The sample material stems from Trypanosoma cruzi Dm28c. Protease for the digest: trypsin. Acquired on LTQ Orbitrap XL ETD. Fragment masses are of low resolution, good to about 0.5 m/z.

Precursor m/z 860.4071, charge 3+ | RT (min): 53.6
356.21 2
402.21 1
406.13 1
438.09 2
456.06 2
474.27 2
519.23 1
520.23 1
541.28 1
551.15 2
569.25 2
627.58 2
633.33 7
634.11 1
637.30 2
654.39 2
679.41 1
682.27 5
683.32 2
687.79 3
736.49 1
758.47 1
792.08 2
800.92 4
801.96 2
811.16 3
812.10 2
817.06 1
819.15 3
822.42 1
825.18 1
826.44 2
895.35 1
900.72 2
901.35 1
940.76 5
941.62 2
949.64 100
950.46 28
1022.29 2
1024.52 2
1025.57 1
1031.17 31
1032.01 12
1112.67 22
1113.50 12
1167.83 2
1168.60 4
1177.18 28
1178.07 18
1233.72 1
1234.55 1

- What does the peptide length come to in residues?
  Its length is 21 residues.

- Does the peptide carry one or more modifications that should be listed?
  No modification to report.

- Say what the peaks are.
  800.92 -> y13++ | 949.64 -> y16++ +PTV | 633.33 -> y16+++ | 1031.17 -> y17++ +Y | 687.79 -> y17+++ | 1112.67 -> y18++ +Y | 1177.18 -> y19++ +E | 682.27 -> b5 | 654.39 -> a5 | 683.32 -> b5 isotope

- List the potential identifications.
  1. LLEYYPTVENSMDEHQDIINR | confident

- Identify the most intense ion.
  The ion y16++ accounts for m/z 949.64: the last 16 residues (PTVENSMDEHQDIINR), charge 2+.

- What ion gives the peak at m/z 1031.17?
  Ion y17++ is the peak at m/z 1031.17: the last 17 residues (YPTVENSMDEHQDIINR), charge 2+.